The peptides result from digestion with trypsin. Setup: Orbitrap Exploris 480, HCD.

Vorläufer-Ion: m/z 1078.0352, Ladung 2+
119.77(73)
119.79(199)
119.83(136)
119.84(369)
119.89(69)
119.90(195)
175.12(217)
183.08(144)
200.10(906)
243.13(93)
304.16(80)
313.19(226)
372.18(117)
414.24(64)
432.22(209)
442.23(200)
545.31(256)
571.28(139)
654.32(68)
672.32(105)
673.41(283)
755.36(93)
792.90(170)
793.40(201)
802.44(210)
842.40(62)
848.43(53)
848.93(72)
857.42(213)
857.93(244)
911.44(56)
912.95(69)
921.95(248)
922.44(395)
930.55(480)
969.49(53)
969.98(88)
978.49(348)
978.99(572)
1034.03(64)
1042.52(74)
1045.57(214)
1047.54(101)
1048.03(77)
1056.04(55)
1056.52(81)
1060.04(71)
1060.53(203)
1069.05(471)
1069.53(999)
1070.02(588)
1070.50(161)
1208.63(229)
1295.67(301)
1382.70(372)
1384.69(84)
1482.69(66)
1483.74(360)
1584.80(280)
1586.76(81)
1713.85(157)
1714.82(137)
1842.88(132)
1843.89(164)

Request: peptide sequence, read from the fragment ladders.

Neutral precursor mass: 2154.056 Da, from m/z 1078.0352 at charge 2+.

The y series is read from the C-terminus and starts from water plus a proton (19.018):
y1 175.12: +156.10 = R
y2 304.16: +129.04 = E
y3 432.22: +128.06 = Q
y4 545.31: +113.09 = L/I
y5 673.41: +128.10 = K
y6 802.44: +129.03 = E
y7 930.55: +128.11 = K
y8 1045.57: +115.02 = D
y9 1208.63: +163.06 = Y
y10 1295.67: +87.04 = S
y11 1382.70: +87.03 = S
y12 1483.74: +101.04 = T
y13 1584.80: +101.06 = T
y14 1713.85: +129.05 = E
y15 1842.88: +129.03 = E
Step from the final y ion to the whole peptide (MH+): 312.18 = tentatively R + R

b series read N-terminus first; origin at a proton (1.007):
b2 200.10: +199.09 = a mass that would fit A + Q
b3 313.19: +113.09 = L/I
b4 442.23: +129.04 = E
b5 571.28: +129.05 = E
b6 672.32: +101.04 = T

Together the steps give [199.09]LEETTSSYDKEKLQER, with each open stretch written as its mass. Any L could be I.

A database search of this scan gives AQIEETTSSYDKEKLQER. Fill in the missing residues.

199.09 Da is AQ, whose residues add up to 199.096.
The whole peptide comes to 2154.044 Da, against 2154.056 measured.

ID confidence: secure, 99%
Annotated peaks:
mz,ion
175.12,y1+
183.08,b2-NH3+
200.10,b2+
243.13,int IE
304.16,y2+
313.19,b3+
372.18,int IEE
414.24,a4+
432.22,y3+
442.23,b4+
545.31,y4+
571.28,b5+
654.32,b6-H2O+
672.32,b6+
673.41,y5+
755.36,b7-H2O+
792.90,y13++
793.40,y13++ iso1
802.44,y6+
842.40,b8-H2O+
848.43,y14-H2O++
848.93,y14-H2O++ iso1
857.42,y14++
857.93,y14++ iso1
912.95,y15-H2O++
921.95,y15++
922.44,y15++ iso1
930.55,y7+
969.49,y16-H2O++
969.98,y16-NH3++
978.49,y16++
978.99,y16++ iso1
1042.52,y17++
1045.57,y8+
1069.05,precursor-H2O++
1069.53,precursor-NH3++
1208.63,y9+
1295.67,y10+
1382.70,y11+
1482.69,b13+
1483.74,y12+
1584.80,y13+
1713.85,y14+
1842.88,y15+
1843.89,y15+ iso1